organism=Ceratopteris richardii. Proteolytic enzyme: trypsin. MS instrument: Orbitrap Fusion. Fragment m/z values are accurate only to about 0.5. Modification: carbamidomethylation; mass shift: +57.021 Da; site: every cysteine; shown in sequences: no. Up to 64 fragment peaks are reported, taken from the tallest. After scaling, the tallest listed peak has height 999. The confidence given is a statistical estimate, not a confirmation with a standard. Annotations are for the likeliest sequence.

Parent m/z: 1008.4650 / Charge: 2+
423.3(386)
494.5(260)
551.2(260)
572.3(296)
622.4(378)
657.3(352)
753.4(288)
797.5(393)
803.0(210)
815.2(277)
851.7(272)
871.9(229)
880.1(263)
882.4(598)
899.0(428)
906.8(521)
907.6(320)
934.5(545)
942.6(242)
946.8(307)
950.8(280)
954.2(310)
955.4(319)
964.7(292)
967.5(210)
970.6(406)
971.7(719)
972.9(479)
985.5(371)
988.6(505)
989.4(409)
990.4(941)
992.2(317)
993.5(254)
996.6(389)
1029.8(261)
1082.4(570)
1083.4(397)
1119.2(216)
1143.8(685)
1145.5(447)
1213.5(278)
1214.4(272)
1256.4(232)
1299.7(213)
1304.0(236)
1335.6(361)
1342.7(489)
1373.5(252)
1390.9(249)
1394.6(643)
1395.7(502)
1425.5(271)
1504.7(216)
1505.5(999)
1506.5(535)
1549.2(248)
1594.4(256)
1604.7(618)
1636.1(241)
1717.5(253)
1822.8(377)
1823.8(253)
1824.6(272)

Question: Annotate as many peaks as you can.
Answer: 423.3 y3, 551.2 y4, 622.4 y5, 753.4 y6, 882.4 y7, 1082.4 y9, 1213.5 y10, 1342.7 y11, 1505.5 y12, 1604.7 y13, 803.0 y13^2, 934.5 b8, 1394.6 b12, 993.5 y8-H2O, 942.6 y16-H2O^2, 657.3 b6-NH3, 1083.4 y9 M+1, 1395.7 b12 M+1, 1506.5 y12 M+1

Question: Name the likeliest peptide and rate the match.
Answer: NPSLVYEMAEEMAQTFR
Estimated confidence: almost certain, 99%

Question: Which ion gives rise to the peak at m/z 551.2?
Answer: Peak at m/z 551.2, assigned y4: the last 4 residues (QTFR), charge 1+.